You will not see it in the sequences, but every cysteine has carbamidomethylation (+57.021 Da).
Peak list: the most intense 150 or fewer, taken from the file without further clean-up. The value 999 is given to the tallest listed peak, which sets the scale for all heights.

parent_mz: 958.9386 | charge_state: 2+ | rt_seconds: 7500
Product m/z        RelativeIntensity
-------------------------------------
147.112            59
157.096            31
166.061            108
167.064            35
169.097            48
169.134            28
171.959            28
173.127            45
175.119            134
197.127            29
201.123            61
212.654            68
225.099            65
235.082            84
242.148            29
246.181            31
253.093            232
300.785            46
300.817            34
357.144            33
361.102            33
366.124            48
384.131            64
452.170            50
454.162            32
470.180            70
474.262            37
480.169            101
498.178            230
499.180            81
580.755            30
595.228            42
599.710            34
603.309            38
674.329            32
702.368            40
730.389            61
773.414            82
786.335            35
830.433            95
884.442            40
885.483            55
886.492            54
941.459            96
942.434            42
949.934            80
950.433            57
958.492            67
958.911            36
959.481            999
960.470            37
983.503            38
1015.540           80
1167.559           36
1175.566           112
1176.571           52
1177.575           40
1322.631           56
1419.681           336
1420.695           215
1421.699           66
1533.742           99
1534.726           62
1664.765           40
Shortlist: {"[+27.9949]-HSMNPFCEIAVEEAVR": "fairly confident, 90%"}
Molecular formula: C81H125N23O27S2
Calculated mass: 1915.8557 Da
Error: +3.6 ppm
Matched intensity: 52%
Bond coverage: 12 of 15
Protein match: Electron transfer flavoprotein subunit beta (Etfb, Q68FU3)
Measured neutral mass: 1915.863 Da
Order not shown by the fragments: E8-I9, E13-V15
Fragment assignments: 1419.681 -> y12 | 253.093 -> b2 | 498.178 -> b4 | 1420.695 -> y12 iso1 | 175.119 -> y1 | 1175.566 -> y10 | 166.061 -> b1 | 480.169 -> b4-H2O | 1533.742 -> y13 | 235.082 -> b2-H2O | 773.414 -> y7 | 499.180 -> b4 iso1 | 949.934 -> prec-H2O++ | 1015.540 -> y9 | 470.180 -> a4 | 1421.699 -> y12 iso2 | 225.099 -> a2 | 384.131 -> b3 | 950.433 -> prec-H2O++ iso1 | 1322.631 -> y11 | 1176.571 -> y10 iso1 | 366.124 -> b3-H2O | 595.228 -> b5 | 1177.575 -> y10 iso2 | 702.368 -> y6 | 1664.765 -> y14 | 603.309 -> y5 | 474.262 -> y4 | 167.064 -> b1 iso1

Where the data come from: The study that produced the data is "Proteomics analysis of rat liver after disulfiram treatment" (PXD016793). In terms of species, the sample is from Rattus norvegicus. Sample details: strain: Sprague-Dawley; material: liver; treatment: disulfiram; dose: 100 mg/kg body weight; medium: standard diet; time: 12 weeks. The peptides result from digestion with trypsin. For these measurements the instrument was Q Exactive and fragmentation was done by HCD.